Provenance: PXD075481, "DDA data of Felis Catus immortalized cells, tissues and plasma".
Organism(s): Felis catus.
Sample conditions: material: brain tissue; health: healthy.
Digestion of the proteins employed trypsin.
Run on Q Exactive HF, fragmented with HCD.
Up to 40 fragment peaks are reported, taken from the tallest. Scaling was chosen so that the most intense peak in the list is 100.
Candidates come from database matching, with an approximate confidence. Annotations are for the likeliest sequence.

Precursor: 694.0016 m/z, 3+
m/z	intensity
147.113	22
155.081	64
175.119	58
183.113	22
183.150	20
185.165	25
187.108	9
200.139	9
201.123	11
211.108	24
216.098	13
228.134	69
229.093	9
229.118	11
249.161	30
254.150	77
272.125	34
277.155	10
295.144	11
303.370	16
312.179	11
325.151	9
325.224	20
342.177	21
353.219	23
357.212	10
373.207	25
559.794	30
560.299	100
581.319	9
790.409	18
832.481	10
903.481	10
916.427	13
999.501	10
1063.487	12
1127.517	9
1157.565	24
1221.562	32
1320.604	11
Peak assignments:
254.15 → PGV internal
228.13 → b2+
175.12 → y1+
211.11 → b2-NH3+
353.22 → PGVV internal
342.18 → b3+
916.43 → y8-CH4SO+
312.18 → y2+
357.21 → VVSA internal
200.14 → a2+
325.15 → b3-NH3+
581.32 → y5-CH4SO+
Best match: LNNTPGVVSAFSTM(+15.99)M(+15.99)SVHR
Posterior probability: 90%
Molecular formula: C87H142N26O29S2
Theoretical neutral mass: 2078.9877 Da
Explained intensity: 35%
Protein: ATP synthase peripheral stalk subunit OSCP, mitochondrial (ATP5PO, A0ABI7YNG7)
Order not shown by the fragments: L1-N2, T4-V17